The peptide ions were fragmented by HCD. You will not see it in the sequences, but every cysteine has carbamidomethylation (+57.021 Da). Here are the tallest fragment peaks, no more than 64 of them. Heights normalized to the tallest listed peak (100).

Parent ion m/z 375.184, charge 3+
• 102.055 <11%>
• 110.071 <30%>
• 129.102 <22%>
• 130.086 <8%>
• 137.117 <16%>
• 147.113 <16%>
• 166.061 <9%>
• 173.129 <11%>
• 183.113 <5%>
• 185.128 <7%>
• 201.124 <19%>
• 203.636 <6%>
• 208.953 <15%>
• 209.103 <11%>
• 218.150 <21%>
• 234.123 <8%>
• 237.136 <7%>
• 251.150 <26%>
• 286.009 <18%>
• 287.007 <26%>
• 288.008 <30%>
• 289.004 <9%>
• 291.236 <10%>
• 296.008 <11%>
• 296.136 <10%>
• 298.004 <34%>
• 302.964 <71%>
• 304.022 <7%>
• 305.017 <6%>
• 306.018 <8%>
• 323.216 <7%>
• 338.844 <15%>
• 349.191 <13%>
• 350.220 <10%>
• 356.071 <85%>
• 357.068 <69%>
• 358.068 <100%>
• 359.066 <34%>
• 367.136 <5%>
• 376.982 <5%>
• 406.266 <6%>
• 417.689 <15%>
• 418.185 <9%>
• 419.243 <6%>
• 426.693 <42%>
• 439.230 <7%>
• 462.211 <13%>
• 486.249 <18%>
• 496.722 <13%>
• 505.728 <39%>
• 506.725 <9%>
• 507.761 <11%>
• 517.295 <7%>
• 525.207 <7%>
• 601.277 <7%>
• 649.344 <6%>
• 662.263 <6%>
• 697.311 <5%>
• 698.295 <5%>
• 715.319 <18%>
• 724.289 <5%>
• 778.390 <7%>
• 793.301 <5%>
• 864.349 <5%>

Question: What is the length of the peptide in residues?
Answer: 10 residues long.

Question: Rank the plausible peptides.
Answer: LSAHNN(deam)HMAK
ID confidence: high
Next best: LSAHN(deam)NHMAK (very low)

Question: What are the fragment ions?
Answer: Imm-H 110.07; y1-H2O 129.10; y1-NH3 130.09; y1 147.11; a2 173.13; b2-H2O 183.11; b2 201.12; y2 218.15; SAH internal 296.14; y3 349.19; HNN(deam) internal 367.14; y7++ 426.69; y8++ 462.21; y4 486.25; y9-H2O++ 496.72; y9++ 505.73; y5 601.28; y6-NH3 698.30; y6 715.32

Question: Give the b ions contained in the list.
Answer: b2.

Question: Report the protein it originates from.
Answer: Creatine kinase B-type (CKB, P12277), residues 23 to 32.

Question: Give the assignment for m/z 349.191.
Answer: What appears at m/z 349.191 is y3, namely the last 3 residues (MAK), charge 1+.

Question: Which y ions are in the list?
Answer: y1, y2, y3, y4, y5, y6, y7, y8 and y9.